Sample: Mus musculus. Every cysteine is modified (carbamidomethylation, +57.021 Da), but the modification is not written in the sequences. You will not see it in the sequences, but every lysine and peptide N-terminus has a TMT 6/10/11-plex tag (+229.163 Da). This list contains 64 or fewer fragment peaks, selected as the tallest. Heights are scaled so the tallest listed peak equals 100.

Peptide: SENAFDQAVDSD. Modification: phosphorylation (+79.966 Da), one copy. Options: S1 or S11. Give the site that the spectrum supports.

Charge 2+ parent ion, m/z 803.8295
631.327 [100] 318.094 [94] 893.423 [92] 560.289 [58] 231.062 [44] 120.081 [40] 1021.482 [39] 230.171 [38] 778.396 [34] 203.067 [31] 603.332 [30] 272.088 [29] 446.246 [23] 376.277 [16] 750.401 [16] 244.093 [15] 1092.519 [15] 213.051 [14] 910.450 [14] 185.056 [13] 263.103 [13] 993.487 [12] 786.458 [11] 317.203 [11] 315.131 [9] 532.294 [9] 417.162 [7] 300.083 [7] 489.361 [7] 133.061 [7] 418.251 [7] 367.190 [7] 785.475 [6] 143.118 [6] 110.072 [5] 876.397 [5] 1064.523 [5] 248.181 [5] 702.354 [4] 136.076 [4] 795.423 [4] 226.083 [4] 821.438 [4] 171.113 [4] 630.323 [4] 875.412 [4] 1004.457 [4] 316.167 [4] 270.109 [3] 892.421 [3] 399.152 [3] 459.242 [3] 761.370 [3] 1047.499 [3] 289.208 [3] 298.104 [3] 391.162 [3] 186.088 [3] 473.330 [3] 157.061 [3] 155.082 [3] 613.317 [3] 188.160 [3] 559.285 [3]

SENAFDQAVDS[Phospho]D, modified at S11. The ion evidence from b3 at 560.289, b4 at 631.327 and b6 at 893.423 matches a modified S11 and not a modification on S1.

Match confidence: firm
Fragment ions:
- 317.203: b1
- 446.246: b2
- 560.289: b3
- 631.327: b4
- 778.396: b5
- 893.423: b6
- 1021.482: b7
- 1092.519: b8
- 203.067: y2-H3PO4
- 318.094: y3-H3PO4
- 417.162: y4-H3PO4
- 613.317: b4-H2O
- 761.370: b5-NH3
- 875.412: b6-H2O
- 876.397: b6-NH3
- 1004.457: b7-NH3
- 289.208: a1
- 418.251: a2
- 532.294: a3
- 603.332: a4
- 750.401: a5
- 993.487: a7
- 1064.523: a8
- 143.118: int AV-CO
- 171.113: int AV
- 186.088: int NA
- 226.083: int EN-H2O
- 244.093: int EN
- 263.103: int FD
- 315.131: int ENA
- 391.162: int FDQ
- 120.081: imm. F
- 230.171: cleaved tag